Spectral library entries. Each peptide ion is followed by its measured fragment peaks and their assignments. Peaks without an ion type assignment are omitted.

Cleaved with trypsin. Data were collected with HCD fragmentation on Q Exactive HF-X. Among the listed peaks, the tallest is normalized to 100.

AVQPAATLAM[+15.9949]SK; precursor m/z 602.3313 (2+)
101.0726 70 immonium Q
129.1039 17 y1-18
141.1042 4 internal-PA-28
143.1197 51 a2
145.0990 8 internal-AT-28
147.1144 8 y1
169.0990 5 internal-PA
171.1150 44 b2
173.0951 4 internal-AT
228.1377 7 internal-VQ
234.1488 4 y2
240.1371 7 internal-PAA
299.1748 32 b3
381.1849 8 y3
434.2107 6 y4-18
452.2229 19 y4
453.2472 21 y9^2
508.2717 45 y10-18^2
565.3088 14 y5
566.8160 6 y11^2
593.3307 4 precursor-18^2
593.8230 4 precursor-17^2
666.3575 16 y6
737.3951 13 y7
808.4346 10 y8
841.4885 40 y9-64
887.4711 5 y9-18
905.4874 100 y9
1016.5145 7 y10-17
Match probability: 99%